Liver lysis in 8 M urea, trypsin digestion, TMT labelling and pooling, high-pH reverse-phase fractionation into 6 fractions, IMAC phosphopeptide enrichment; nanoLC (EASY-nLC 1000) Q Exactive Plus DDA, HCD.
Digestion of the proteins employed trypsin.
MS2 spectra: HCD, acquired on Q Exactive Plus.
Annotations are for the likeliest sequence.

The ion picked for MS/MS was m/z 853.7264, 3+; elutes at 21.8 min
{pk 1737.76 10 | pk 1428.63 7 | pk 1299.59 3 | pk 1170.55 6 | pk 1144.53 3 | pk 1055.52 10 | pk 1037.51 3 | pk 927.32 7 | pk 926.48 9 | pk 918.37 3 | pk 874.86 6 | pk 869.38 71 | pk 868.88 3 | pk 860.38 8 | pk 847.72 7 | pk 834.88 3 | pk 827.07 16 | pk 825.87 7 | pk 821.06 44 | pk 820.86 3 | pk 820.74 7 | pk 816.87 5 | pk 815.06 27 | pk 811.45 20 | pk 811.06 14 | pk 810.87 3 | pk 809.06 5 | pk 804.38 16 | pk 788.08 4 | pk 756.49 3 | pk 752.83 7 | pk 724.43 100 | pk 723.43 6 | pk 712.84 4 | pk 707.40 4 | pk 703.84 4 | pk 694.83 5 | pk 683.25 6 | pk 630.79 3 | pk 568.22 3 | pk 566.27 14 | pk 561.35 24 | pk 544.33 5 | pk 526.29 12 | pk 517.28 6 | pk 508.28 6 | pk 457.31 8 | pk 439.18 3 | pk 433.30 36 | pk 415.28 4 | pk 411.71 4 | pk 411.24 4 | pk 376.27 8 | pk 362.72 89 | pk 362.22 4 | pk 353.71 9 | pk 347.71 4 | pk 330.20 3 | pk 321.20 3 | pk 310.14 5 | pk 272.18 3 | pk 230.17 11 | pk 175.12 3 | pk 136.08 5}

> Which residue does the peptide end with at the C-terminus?
K = lysine.

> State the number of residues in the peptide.
The peptide has 18 residues.

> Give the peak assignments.
mz,ion
376.27,y1 +K(tmt)
433.30,y2 +G
561.35,y3 +Q
811.45,y5 +SY
926.48,y6 +D
1055.52,y7 +E
1170.55,y8 +D
1299.59,y9 +E
1428.63,y10 +E
820.86,y12²⁺ +PD
1737.76,y13 +P
869.38,y13²⁺
457.31,b2 +(tmt)-AR
321.20,b4²⁺ +PS
411.71,b5²⁺ +T(ph)
566.27,b8²⁺ +PPD
630.79,b9²⁺ +E
752.83,b11²⁺ +ED
874.86,b13²⁺ +ED
918.37,b14²⁺ +S
415.28,y2-H2O
544.33,y3-NH3
1037.51,y7-H2O
860.38,y13-H2O²⁺
411.24,b6-H3PO4²⁺
517.28,b8-H3PO4²⁺
703.84,b11-H3PO4²⁺
825.87,b13-H3PO4²⁺
821.06,precursor-H3PO4³⁺
847.72,precursor-H2O³⁺
310.14,int(PPD)
439.18,int(PPDE)
568.22,int(PPDEE)
683.25,int(PPDEED)
136.08,Y immonium
230.17,whole tag

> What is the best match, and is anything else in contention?
(tmt)-ARPST(ph)PPDEEDEDSYQGK(tmt)
Estimated confidence: fairly confident, 90%
Other possibilities: (tmt)-ARPS(ph)TPPDEEDEDSYQGK(tmt) (doubtful, 5%)
The doubt is over which residue is modified.

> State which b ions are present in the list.
b2, b4, b5, b8, b9, b11, b13 and b14.